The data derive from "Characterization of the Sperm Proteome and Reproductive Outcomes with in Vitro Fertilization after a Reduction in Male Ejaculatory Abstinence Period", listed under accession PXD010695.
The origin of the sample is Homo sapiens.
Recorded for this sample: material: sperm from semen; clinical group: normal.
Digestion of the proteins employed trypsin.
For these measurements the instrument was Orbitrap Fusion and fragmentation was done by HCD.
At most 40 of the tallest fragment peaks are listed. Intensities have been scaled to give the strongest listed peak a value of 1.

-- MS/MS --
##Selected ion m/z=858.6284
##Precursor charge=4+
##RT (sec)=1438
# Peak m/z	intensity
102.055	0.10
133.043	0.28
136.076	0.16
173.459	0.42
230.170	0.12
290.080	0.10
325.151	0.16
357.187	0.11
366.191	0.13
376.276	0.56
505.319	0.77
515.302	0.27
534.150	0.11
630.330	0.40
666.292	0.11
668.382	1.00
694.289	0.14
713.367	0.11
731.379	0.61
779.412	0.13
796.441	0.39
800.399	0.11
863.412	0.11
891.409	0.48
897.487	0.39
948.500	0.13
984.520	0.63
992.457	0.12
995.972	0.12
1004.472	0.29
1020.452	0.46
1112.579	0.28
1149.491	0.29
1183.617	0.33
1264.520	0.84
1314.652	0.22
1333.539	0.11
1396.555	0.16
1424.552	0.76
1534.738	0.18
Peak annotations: 102.055 (E immonium), 133.043 (C(cam) immonium), 136.076 (Y immonium), 230.170 (cleaved tag), 290.080 (C[Carbamidomethyl]E internal), 357.187 (b4-H2O++), 366.191 (b4++), 376.276 (y1), 505.319 (y2), 515.302 (b2), 534.150 (C[Carbamidomethyl]EED internal), 630.330 (b3), 668.382 (y3), 713.367 (b4-H2O), 731.379 (b4), 779.412 (y4-NH3), 796.441 (y4), 863.412 (a5), 891.409 (b5), 897.487 (y5), 984.520 (y6), 992.457 (a6), 1004.472 (y16++), 1020.452 (b6), 1112.579 (y7), 1149.491 (b7), 1183.617 (y8), 1264.520 (b8), 1314.652 (y9), 1396.555 (a9), 1424.552 (b9), 1534.738 (y11)
ID: [TMT6plex]-GK[Succinyl]DTC[Carbamidomethyl]EEDC[Carbamidomethyl]PGSTMGYMAQSTQYEK[TMT6plex], 0.90
Modified residues: a TMT 6/10/11-plex tag on the N-terminus, succinylation on K2, carbamidomethylation on C5, carbamidomethylation on C9 and a TMT 6/10/11-plex tag on K25 | Chemical formula: C135[13C]8H221N33[15N]2O54S4 | Theoretical neutral mass: 3430.4715 Da | Precursor mass error: +3.8 ppm | Taxon: Homo sapiens | Precursor neutral mass: 3430.484 Da | Order not fixed by the main ion series: G1-K2, P10-M14, G15-Y16